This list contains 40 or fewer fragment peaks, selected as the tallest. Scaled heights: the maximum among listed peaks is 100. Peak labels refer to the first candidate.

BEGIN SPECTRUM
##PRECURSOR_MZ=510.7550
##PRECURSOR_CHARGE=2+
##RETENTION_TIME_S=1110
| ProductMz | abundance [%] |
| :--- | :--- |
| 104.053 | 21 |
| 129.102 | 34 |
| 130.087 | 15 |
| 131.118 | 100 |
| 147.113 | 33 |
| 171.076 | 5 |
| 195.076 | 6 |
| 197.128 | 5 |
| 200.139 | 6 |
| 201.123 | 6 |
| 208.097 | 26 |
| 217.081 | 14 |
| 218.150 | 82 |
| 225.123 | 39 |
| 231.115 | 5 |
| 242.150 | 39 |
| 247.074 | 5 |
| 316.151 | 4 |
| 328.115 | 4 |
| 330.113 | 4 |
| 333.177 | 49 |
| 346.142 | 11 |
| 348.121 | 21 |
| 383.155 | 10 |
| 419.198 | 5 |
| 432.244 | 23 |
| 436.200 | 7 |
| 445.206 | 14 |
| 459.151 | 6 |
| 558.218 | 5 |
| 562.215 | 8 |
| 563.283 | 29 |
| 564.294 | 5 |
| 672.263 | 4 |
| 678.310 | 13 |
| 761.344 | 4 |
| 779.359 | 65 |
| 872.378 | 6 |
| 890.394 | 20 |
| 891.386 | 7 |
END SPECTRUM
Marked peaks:
147.113	y1
218.150	y2
333.177	y3
432.244	y4
563.283	y5
678.310	y6
779.359	y7
242.150	b2
129.102	y1-H2O
130.087	y1-NH3
200.139	y2-H2O
201.123	y2-NH3
316.151	y3-NH3
761.344	y7-H2O
890.394	y8-NH3
445.206	y8-H2O++
225.123	b2-NH3
217.081	internal TD
231.115	internal MV
247.074	internal DM
330.113	internal TDM-H2O
346.142	internal DMV
348.121	internal TDM
104.053	M immonium
Putative peptide: LQTDMVDAK 99%
Mods: none
Calculated mass: 1019.4957 Da
Error: -0.3 ppm
Bonds covered: 7 of 8
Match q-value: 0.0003
Neutral mass: 1019.495 Da

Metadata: Organism: Salmo salar. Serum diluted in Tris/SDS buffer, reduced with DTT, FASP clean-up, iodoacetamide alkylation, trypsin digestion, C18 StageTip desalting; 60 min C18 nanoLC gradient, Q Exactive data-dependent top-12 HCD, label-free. Recorded for this sample: material: blood serum. The sample was digested using trypsin. Fragmentation: HCD; instrument: Q Exactive.